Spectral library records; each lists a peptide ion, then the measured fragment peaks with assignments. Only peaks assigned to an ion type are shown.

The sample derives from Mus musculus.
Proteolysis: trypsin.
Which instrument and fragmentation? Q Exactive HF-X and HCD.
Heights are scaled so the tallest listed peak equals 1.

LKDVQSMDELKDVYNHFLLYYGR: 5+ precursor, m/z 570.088
232.141, 0.431 [y2]; 242.186, 0.217 [b2]; 245.077, 0.231 [int. DE]; 357.213, 0.254 [b3]; 395.203, 0.921 [y3]; 456.284, 0.141 [b4]; 558.268, 0.918 [y4]; 639.309, 0.180 [b16(3+)]
671.353, 0.816 [y5]; 673.342, 0.139 [y10(2+)]; 780.386, 0.212 [y12(2+)]; 784.435, 1.000 [y6]; 844.434, 0.172 [y13(2+)]; 931.504, 0.556 [y7]; 958.470, 0.073 [b16(2+)]; 1023.016, 0.074 [y16(2+)]
1046.485, 0.068 [b9]; 1068.558, 0.109 [y8]; 1182.608, 0.059 [y9]; 1345.666, 0.050 [y10]
Match probability: 0.99

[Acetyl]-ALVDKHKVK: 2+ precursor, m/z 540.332
84.081, 0.279 [Imm-K-NH3]; 86.097, 1.000 [Imm-L/I]; 110.072, 0.239 [Imm-H]; 129.102, 0.822 [y1-H2O]; 130.086, 0.264 [y1-NH3]; 147.113, 0.516 [y1]; 227.139, 0.800 [b2]; 246.181, 0.240 [y2]
266.161, 0.195 [int. KH]; 326.208, 0.125 [b3]; 328.187, 0.069 [int. LVD]; 374.276, 0.113 [y3]; 417.745, 0.127 [b7(2+)]; 418.257, 0.101 [y7-H2O(2+)]; 427.267, 0.160 [y7(2+)]; 467.280, 0.190 [b8(2+)]
483.808, 0.201 [y8(2+)]; 639.431, 0.167 [y5]; 688.377, 0.159 [b6-H2O]; 754.457, 0.341 [y6]; 834.491, 0.094 [b7]; 853.526, 0.212 [y7]; 933.552, 0.097 [b8]; 966.616, 0.029 [y8]
Match probability: 0.99